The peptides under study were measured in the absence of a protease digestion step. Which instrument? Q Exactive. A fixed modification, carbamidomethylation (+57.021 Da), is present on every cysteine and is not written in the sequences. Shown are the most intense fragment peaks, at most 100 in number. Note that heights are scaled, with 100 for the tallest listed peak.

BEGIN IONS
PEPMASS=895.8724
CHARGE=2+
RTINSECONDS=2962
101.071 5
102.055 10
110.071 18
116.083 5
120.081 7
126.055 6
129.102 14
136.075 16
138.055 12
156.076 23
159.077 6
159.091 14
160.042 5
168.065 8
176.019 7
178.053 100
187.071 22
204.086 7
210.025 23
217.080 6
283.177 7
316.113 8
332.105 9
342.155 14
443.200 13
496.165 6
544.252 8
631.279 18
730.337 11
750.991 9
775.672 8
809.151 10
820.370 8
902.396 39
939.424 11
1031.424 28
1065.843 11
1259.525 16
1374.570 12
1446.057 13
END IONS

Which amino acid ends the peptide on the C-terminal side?
Histidine, H.

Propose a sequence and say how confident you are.
ADETDDLEGDVSTTWH, probability 0.99

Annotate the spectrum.
102.055 immonium E
110.071 immonium H
156.076 y1+
159.077 a2+
159.091 immonium W
187.071 b2+
217.080 TD internal
316.113 b3+
332.105 TDD internal
342.155 y2+
443.200 y3+
544.252 y4+
631.279 y5+
730.337 y6+
902.396 y8+
1031.424 y9+
1374.570 y12+